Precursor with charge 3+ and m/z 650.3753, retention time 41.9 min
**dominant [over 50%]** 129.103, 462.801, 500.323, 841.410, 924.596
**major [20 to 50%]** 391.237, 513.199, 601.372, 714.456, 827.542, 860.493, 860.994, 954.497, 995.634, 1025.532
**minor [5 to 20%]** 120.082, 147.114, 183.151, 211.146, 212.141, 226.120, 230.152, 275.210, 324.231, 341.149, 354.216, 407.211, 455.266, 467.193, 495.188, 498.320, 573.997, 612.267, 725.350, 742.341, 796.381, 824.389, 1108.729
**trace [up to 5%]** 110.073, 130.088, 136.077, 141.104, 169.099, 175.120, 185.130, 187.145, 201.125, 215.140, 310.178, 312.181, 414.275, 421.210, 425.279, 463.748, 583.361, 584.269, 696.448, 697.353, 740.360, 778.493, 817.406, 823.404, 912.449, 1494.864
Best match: TKPQDGDVIAPLITPQKK - 0.99
Molecular formula: C87H149N23O27
Calculated monoisotopic mass: 1948.0993 Da
Mass error: +2.4 ppm
Share of listed intensity explained: 86%
Backbone bonds with an ion: 12 of 17
Observed mass: 1948.104 Da
Fragment annotation: 129.103 (y(1)-H2O); 130.088 (y(1)-NH3); 141.104 (internal-AP-CO); 147.114 (y(1)); 169.099 (internal-AP); 183.151 (internal-PL-CO); 185.130 (internal-IA); 187.145 (internal-IT-CO); 211.146 (internal-PL); 212.141 (b(2)-H2O); 215.140 (internal-IT); 226.120 (internal-PQ); 230.152 (b(2)); 275.210 (y(2)); 310.178 (b(3)-NH3); 324.231 (internal-PLI); 341.149 (internal-PQD); 354.216 (internal-KPQ); 414.275 (y(7)^2); 421.210 (b(8)^2); 425.279 (internal-PLIT); 455.266 (b(4)); 462.801 (y(8)^2); 498.320 (y(9)^2); 500.323 (y(4)); 513.199 (internal-PQDGD); 573.997 (y(16)^3); 583.361 (y(5)-H2O); 601.372 (y(5)); 612.267 (internal-PQDGDV); 696.448 (y(6)-H2O); 714.456 (y(6)); 742.341 (b(7)); 823.404 (b(8)-H2O); 824.389 (b(8)-NH3); 827.542 (y(7)); 841.410 (b(8)); 860.493 (y(16)^2); 860.994 (y(16)^2 iso1); 924.596 (y(8)); 954.497 (b(9)); 995.634 (y(9)); 1025.532 (b(10)); 1494.864 (y(14))

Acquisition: Source organism: Homo sapiens. Fragmentation was done with HCD.